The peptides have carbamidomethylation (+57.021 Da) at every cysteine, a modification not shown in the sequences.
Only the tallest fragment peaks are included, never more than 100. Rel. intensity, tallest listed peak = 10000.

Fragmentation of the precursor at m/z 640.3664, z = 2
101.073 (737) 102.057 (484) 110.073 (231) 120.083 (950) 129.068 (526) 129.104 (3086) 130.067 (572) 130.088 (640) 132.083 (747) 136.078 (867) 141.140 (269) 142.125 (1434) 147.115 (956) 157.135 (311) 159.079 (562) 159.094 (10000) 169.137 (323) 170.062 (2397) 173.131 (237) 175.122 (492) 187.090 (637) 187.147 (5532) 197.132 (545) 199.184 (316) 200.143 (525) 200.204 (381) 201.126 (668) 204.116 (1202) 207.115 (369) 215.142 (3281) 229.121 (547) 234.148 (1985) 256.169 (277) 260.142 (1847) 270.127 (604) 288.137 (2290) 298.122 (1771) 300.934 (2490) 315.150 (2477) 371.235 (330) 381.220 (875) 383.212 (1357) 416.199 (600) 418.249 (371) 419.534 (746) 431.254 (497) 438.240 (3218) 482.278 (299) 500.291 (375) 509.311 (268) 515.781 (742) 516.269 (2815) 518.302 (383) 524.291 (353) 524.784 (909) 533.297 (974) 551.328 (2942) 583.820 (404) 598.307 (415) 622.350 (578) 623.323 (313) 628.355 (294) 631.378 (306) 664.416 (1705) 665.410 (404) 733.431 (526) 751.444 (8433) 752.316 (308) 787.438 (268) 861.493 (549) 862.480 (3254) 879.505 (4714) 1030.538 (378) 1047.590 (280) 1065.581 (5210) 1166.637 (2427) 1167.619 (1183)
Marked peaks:
- y(1) +K, 147.115
- y(2) +S, 234.148
- y(3) +F, 381.220
- y(4) +G, 438.240
- y(5) +L, 551.328
- y(6) +L, 664.416
- y(7) +S, 751.444
- y(8) +Q, 879.505
- y(9) +W, 1065.581
- y(9)^2+, 533.297
- y(10) +T, 1166.637
- y(10)^2+, 583.820
- b(2) +IT, 215.142
- y(1)-18, 129.104
- y(1)-17, 130.088
- y(7)-18, 733.431
- y(8)-18, 861.493
- y(8)-17, 862.480
- y(8)-18^2+, 431.254
- y(9)-18^2+, 524.291
- y(9)-17^2+, 524.784
- b(2)-18, 197.132
- b(3)-18, 383.212
- b(5)-18, 598.307
- a(2), 187.147
- internal SL-28, 173.131
- internal SL, 201.126
- internal TW-28, 260.142
- internal TW-18, 270.127
- internal TW, 288.137
- internal WQ, 315.150
- internal SLLG, 371.235
- internal TWQ, 416.199
- imm(Q), 101.073
- imm(F), 120.083
- imm(W), 159.094
Likeliest peptide: ITWQSLLGFSK
Confidence: 99%
Calculated mass: 1278.6972 Da
Bonds covered: 10 of 10
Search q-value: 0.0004
From protein: Tetratricopeptide repeat protein (RAK27_06075, A0AAW9JUD1)
Position in protein: 115-125
Species: Carnobacterium maltaromaticum
Measured neutral mass: 1278.718 Da
Residues whose order the peaks leave open: none

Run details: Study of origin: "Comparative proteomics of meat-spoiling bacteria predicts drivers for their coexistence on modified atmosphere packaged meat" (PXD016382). Conditions of this sample: material: bacterial cells; medium: meat simulation medium; time: exponential growth phase. Proteolysis was carried out with trypsin. How were the spectra acquired? On Q Exactive HF-X, using HCD.